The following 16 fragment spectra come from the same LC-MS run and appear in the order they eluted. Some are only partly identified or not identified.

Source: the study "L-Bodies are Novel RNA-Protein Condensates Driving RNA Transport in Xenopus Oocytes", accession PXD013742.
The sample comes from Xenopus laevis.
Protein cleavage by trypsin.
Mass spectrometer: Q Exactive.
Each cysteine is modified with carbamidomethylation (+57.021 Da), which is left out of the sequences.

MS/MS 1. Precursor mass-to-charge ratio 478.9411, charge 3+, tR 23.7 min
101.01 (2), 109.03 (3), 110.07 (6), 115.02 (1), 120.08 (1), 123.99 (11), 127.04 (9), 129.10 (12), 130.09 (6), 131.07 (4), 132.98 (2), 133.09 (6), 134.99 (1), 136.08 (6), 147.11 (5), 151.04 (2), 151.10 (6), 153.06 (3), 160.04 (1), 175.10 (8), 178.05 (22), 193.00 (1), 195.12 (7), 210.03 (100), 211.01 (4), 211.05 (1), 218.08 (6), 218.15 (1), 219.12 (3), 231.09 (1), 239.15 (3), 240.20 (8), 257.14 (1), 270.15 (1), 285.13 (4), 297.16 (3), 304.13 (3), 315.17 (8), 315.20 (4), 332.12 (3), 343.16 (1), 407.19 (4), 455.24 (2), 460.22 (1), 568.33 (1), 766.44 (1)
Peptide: HFVALTPKPEPAK, probability 0.90
Mass error: -1.1 ppm | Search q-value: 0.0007
Fragment annotation: 110.07 Imm-H, 120.08 Imm-F, 129.10 y1-H2O, 130.09 y1-NH3, 147.11 y1, 218.15 y2, 257.14 a2, 285.13 b2, 315.20 y3, 455.24 b4, 568.33 b5, 766.44 y7

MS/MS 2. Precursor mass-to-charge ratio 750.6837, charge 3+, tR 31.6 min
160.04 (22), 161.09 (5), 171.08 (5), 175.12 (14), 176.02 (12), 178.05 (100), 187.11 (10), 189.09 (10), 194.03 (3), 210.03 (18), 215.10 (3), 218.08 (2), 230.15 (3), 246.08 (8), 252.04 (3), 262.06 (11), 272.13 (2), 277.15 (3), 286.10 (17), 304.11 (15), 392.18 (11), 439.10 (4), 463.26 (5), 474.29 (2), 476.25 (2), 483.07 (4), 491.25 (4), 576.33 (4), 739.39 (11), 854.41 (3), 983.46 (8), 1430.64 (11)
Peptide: TSDVTSTKGNEFEDYCLKR, probability 0.90
Mass error: +1.0 ppm | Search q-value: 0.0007
Fragment annotation: 161.09 a2, 171.08 b2-H2O, 175.12 y1, 189.09 b2, 286.10 b3-H2O, 304.11 b3, 576.33 y4, 739.39 y5, 854.41 y6, 983.46 y7, 1430.64 y11

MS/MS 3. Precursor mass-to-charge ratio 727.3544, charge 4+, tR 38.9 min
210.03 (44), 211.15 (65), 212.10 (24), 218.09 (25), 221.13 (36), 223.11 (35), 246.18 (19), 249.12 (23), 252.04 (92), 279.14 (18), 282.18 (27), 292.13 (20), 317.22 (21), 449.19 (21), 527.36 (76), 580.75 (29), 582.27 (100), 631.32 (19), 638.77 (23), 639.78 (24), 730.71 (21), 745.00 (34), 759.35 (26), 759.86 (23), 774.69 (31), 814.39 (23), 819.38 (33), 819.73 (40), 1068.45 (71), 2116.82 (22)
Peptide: RYFDGSGGNNHALQHYQETGFPLAVK, probability 0.90
Mass error: -0.4 ppm | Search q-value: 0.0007
Fragment annotation: 246.18 y2, 282.18 internal-PLA, 317.22 y3, 527.36 y5, 582.27 b4, 638.77 b12++, 745.00 b20+++, 759.35 b14++, 1068.45 b10

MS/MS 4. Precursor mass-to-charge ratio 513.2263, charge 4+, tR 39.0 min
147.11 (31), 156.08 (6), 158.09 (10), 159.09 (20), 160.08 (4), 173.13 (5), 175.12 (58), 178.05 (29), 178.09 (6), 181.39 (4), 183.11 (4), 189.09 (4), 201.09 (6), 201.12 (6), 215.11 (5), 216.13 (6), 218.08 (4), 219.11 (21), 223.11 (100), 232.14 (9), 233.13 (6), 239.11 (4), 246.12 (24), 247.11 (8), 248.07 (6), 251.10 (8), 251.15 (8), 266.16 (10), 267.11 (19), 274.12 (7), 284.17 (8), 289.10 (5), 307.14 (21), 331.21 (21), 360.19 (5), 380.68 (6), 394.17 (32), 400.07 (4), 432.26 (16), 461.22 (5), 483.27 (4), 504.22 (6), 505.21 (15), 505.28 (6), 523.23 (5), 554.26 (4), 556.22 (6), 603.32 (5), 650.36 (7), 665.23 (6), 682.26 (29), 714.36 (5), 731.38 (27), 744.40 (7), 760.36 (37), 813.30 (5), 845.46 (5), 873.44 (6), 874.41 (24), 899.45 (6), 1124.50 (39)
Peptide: SYNPYRVEDIMCQSCK, probability 0.90
Mass error: +0.3 ppm | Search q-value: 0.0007
Fragment annotation: 147.11 y1, 223.11 a2, 251.10 b2, 307.14 y2, 394.17 y3, 504.22 y4-H2O, 505.21 y4-NH3, 665.23 y5-NH3, 682.26 y5, 760.36 internal-PYRVED, 813.30 y6, 1124.50 b9

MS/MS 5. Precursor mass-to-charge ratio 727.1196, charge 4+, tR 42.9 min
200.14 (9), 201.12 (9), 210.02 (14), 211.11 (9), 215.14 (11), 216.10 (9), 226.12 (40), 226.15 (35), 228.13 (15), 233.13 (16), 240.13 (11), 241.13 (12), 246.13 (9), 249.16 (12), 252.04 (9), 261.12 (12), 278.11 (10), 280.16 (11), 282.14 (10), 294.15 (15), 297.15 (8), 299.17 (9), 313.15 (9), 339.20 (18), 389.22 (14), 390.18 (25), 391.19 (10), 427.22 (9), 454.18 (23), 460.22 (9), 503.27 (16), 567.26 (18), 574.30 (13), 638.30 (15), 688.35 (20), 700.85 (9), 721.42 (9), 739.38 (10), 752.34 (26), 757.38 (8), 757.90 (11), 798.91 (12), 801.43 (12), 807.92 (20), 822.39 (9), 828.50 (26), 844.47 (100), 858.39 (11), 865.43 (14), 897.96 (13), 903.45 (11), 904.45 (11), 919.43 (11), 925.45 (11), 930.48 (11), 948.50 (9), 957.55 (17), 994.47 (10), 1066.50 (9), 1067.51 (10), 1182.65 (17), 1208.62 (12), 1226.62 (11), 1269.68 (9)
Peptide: YPKPTVRPVCDSITPTVELNALCM[+15.9949]K, probability 0.99
Mass error: -1.9 ppm | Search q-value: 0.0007
Fragment annotation: 233.13 a2, 261.12 b2, 294.15 y2, 299.17 internal-LNA, 389.22 b3, 390.18 y3-CH4SO, 427.22 internal-PTVE, 454.18 y3, 503.27 y4-CH4SO, 567.26 y4, 574.30 y5-CH4SO, 638.30 y5, 688.35 y6-CH4SO, 700.85 b12++, 752.34 y6, 798.91 b14-H2O++, 801.43 y7-CH4SO, 807.92 b14++, 865.43 y7, 897.96 b16-H2O++, 994.47 y8

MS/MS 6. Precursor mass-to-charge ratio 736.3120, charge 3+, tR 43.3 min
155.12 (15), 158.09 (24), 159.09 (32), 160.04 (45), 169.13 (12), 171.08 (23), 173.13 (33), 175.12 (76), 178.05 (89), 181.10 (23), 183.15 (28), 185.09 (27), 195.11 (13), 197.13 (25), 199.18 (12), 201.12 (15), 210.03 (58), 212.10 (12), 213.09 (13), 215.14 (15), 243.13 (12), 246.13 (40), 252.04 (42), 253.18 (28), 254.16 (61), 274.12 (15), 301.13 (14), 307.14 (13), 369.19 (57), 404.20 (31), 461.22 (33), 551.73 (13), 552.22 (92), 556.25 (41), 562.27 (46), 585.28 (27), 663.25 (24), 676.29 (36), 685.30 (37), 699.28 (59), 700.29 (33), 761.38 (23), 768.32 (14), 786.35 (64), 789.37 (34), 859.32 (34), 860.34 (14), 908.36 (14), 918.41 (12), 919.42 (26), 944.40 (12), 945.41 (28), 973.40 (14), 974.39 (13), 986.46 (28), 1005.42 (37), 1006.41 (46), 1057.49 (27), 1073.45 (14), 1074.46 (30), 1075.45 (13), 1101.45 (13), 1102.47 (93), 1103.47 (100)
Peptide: YHTSQTGDEMASLTEYMSR, probability 0.90
Mass error: -7.5 ppm | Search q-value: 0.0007
Fragment annotation: 158.09 y1-NH3, 175.12 y1, 301.13 b2, 556.25 y4, 685.30 y5, 786.35 y6, 945.41 y17-NH3++, 973.40 b17++, 986.46 y8, 1057.49 y9

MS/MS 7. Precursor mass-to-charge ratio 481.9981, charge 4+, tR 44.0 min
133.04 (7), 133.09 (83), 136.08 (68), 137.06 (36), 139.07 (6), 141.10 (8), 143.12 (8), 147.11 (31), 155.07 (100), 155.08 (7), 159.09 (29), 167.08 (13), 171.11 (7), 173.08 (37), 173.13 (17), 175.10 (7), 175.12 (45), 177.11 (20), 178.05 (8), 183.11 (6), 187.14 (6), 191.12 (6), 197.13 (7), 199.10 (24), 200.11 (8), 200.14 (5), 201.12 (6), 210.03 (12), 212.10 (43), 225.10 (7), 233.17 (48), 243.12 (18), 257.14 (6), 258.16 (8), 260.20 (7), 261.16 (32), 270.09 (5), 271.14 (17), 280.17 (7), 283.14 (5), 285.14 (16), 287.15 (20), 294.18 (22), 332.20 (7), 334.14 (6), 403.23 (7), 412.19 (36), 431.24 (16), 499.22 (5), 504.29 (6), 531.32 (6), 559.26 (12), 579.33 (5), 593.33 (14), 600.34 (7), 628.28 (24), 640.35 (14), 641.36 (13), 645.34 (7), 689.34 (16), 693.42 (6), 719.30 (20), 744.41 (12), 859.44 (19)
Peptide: IFAPNIEQMHVVDHFK, probability 0.90
Mass error: -1.7 ppm | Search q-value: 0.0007
Fragment annotation: 147.11 y1, 233.17 a2, 261.16 b2, 294.18 y2, 332.20 b3, 431.24 y3, 645.34 y5, 744.41 y6

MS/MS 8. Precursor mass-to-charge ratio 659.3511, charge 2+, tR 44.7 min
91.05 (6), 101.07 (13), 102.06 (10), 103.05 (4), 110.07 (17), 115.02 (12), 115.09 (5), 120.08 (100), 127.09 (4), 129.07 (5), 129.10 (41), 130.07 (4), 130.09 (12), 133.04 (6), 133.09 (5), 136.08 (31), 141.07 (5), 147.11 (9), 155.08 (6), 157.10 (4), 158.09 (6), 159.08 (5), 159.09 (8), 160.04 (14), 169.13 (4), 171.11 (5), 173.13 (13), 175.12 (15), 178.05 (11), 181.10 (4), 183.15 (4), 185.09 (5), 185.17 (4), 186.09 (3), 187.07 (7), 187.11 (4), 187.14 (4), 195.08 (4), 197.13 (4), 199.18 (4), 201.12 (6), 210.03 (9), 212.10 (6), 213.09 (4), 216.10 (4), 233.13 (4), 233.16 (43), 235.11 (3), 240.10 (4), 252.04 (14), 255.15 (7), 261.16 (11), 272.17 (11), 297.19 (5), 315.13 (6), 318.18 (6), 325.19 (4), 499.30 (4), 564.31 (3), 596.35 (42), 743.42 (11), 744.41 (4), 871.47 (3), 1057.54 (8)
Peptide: FLGEQFPGGIPR, probability 0.99
Mass error: -0.1 ppm | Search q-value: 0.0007
Fragment annotation: 101.07 Imm-Q, 102.06 Imm-E, 120.08 Imm-F, 127.09 internal-PG-CO, 155.08 internal-PG, 158.09 y1-NH3, 159.08 internal-GE-CO, 171.11 internal-LG, 175.12 y1, 187.07 internal-GE, 212.10 internal-PGG, 233.16 a2, 255.15 y2-NH3, 261.16 b2, 272.17 y2, 315.13 internal-GEQ, 318.18 b3, 325.19 internal-PGGI, 499.30 y5, 596.35 y6, 743.42 y7, 871.47 y8, 1057.54 y10

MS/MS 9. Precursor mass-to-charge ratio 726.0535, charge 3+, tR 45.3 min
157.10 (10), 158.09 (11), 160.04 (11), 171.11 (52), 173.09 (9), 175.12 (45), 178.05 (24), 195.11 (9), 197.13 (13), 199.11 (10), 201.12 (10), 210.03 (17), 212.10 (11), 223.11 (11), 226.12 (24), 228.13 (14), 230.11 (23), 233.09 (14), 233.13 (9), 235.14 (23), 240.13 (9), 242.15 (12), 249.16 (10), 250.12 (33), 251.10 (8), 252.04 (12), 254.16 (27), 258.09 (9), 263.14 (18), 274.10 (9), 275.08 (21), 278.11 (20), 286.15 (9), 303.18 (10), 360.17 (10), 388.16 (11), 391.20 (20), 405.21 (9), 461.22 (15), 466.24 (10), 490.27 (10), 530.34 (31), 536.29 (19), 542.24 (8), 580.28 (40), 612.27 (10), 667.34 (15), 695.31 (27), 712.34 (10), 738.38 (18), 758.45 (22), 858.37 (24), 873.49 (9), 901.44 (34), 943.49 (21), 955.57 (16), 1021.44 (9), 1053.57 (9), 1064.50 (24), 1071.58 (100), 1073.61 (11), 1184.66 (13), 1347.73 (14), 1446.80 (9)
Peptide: VAATCGGIVYIPTDLDQVRK, probability 0.90
Mass error: +1.3 ppm | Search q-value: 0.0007
Fragment annotation: 171.11 b2, 228.13 internal-GGI, 242.15 b3, 275.08 internal-CGG, 388.16 internal-CGGI, 530.34 y4, 536.29 y9++, 542.24 b6-H2O, 712.34 b8-H2O, 758.45 y6, 873.49 y7, 1053.57 y9-H2O, 1071.58 y9, 1184.66 y10, 1347.73 y11, 1446.80 y12

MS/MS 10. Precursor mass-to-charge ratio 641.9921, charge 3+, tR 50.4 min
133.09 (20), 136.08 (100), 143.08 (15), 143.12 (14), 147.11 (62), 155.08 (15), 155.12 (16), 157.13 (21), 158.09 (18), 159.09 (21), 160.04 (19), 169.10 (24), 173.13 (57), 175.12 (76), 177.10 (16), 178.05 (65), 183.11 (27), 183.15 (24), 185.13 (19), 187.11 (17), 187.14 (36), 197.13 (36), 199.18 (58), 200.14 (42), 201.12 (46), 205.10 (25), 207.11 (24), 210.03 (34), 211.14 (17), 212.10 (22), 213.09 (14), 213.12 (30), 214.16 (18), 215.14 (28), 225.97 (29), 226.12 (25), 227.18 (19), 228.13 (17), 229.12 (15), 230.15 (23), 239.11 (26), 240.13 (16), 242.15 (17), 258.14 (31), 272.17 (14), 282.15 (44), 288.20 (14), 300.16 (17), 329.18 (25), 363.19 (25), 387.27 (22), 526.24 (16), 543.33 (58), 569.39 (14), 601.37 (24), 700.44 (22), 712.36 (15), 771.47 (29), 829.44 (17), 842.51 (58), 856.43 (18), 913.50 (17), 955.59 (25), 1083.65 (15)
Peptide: [+42.0106]-AVSMACARPLISVYSEK, probability 0.90
Mass error: -2.6 ppm | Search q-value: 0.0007
Fragment annotation: 136.08 Imm-Y, 147.11 y1, 185.13 a2, 213.12 b2, 258.14 y2-H2O, 282.15 b3-H2O, 300.16 b3, 363.19 y3, 712.36 y6, 856.43 y15++

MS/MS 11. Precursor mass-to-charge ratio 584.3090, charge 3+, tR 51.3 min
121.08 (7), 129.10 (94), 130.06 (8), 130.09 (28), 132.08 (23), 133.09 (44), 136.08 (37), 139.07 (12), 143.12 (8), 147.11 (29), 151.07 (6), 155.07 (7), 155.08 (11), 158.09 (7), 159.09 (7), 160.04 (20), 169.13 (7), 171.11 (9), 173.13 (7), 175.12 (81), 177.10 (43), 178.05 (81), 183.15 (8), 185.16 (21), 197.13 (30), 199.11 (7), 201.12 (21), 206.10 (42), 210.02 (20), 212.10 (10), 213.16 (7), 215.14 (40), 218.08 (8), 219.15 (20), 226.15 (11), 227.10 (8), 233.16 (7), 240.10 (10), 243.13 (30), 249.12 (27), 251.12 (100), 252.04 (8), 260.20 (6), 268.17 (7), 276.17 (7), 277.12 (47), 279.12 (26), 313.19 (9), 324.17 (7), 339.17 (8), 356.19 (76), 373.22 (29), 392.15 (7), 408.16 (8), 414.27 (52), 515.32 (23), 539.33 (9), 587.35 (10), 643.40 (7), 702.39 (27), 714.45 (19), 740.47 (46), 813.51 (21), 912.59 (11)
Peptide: MFEIVFEDPKTPGLK, probability 0.99
Mass error: +2.3 ppm | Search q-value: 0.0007
Fragment annotation: 129.10 y1-H2O, 130.09 y1-NH3, 147.11 y1, 251.12 a2, 260.20 y2, 268.17 internal-PGL, 279.12 b2, 392.15 internal-FED, 408.16 b3, 414.27 y4, 515.32 y5, 740.47 y7

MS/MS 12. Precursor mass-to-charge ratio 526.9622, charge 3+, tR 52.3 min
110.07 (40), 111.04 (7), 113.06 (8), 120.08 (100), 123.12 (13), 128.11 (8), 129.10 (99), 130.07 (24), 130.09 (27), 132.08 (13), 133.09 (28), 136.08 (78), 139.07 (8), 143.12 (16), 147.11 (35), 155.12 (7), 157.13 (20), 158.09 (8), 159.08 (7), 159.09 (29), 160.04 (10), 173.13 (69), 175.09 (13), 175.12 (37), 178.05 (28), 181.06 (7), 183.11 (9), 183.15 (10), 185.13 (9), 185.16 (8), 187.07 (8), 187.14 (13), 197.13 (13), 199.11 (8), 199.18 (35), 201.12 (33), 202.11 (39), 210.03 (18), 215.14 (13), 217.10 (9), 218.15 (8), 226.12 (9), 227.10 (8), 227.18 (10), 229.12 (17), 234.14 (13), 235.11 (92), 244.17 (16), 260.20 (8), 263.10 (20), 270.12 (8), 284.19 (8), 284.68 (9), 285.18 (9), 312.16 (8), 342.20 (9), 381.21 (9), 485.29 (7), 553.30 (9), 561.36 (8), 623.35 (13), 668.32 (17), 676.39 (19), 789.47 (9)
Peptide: ALKDLVASIDATYAK, probability 0.90
Mass error: -1.1 ppm | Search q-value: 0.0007
Fragment annotation: 129.10 y1-H2O, 130.09 y1-NH3, 136.08 Imm-Y, 147.11 y1, 157.13 a2, 185.13 b2, 201.12 y2-NH3, 218.15 y2, 381.21 y3, 553.30 y5, 668.32 y6

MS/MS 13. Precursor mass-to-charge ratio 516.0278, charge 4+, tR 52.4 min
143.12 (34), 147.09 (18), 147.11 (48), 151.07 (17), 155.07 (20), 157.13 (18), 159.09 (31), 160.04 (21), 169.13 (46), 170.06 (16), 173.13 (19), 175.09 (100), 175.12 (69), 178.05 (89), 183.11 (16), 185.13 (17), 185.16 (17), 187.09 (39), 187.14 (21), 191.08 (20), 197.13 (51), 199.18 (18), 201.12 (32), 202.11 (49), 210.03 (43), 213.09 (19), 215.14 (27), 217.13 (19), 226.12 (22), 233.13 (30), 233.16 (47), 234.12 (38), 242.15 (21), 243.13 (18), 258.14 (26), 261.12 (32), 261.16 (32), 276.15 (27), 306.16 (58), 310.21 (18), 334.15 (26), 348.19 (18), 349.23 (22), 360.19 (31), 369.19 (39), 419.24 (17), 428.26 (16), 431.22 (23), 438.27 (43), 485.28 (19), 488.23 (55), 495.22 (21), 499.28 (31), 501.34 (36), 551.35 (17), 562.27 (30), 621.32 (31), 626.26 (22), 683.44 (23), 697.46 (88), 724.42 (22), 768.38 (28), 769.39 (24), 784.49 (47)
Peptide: FLVHNIKELEVLMM[+15.9949]SNK, probability 0.75 / FLVHNIKELEVLM[+15.9949]MSNK, probability 0.10
The peaks do not settle the modification site.
Fragment annotation for the leading candidate: 147.11 y1, 233.16 a2, 261.16 b2, 348.19 y3, 431.22 y4-CH4SO, 495.22 y4, 562.27 y5-CH4SO, 626.26 y5, 724.42 b6

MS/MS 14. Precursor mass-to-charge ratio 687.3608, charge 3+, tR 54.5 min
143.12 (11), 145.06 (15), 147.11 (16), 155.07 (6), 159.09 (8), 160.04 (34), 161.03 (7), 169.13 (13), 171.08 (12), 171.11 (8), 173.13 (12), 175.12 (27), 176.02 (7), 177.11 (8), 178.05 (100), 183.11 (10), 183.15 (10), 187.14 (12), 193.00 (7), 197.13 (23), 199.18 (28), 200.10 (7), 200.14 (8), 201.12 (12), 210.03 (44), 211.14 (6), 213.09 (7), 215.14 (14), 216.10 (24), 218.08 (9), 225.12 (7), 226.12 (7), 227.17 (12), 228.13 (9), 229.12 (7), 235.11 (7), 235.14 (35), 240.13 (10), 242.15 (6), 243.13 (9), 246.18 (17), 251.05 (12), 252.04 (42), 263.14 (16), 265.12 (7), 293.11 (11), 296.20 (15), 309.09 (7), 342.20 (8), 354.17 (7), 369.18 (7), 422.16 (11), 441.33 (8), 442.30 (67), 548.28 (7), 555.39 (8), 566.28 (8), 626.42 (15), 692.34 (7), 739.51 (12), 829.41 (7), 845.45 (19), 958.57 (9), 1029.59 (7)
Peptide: SGAAQGLSEVMAGLGVEKLDK, probability 0.90
Mass error: -0.7 ppm | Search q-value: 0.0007
Fragment annotation: 145.06 b2, 147.11 y1, 216.10 b3, 1029.59 y10

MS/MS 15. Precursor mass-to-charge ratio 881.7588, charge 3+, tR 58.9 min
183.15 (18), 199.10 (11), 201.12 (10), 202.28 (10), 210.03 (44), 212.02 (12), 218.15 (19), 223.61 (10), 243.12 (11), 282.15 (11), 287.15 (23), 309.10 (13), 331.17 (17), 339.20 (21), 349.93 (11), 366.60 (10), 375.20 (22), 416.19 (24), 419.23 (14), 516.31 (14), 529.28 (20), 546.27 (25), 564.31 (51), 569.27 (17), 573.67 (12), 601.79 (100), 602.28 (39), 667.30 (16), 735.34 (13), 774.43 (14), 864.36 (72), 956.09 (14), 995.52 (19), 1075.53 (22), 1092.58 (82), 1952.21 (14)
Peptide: SIEMHHEPLQMAFPGFNIGFNVK, probability 0.90
Mass error: -8.6 ppm | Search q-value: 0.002
Fragment annotation: 201.12 b2, 339.20 y6++, 375.20 internal-FNI, 416.19 internal-PGFN, 529.28 internal-PGFNI, 564.31 y5, 601.79 b10++, 667.30 b11++, 864.36 b7, 995.52 y9, 1092.58 y10

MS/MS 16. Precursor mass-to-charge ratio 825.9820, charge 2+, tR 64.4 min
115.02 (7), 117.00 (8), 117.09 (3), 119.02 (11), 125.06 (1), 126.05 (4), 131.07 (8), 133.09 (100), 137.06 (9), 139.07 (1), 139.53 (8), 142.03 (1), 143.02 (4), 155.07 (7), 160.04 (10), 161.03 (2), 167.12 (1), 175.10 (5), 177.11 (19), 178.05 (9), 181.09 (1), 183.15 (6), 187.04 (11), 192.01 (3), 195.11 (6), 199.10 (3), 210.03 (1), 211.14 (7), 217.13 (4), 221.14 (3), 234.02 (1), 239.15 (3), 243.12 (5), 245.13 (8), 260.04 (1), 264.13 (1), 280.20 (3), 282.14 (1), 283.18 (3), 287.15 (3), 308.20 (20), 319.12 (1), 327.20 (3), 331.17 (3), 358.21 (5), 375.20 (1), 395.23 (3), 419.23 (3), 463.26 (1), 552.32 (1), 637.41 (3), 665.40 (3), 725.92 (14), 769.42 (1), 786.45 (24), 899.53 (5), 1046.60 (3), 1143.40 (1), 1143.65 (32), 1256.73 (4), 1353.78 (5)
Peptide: ISPPLPFLPLGSGISR, probability 0.90
Mass error: -0.6 ppm | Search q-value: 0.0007
Fragment annotation: 245.13 y2-NH3, 264.13 internal-SPP-H2O, 282.14 internal-SPP, 308.20 internal-PPL, 358.21 y3-NH3, 395.23 b4, 552.32 internal-PPLPF, 665.40 internal-PPLPFL, 725.92 y14++, 769.42 y8-NH3, 786.45 y8, 899.53 y9, 1046.60 y10, 1143.65 y11, 1256.73 y12, 1353.78 y13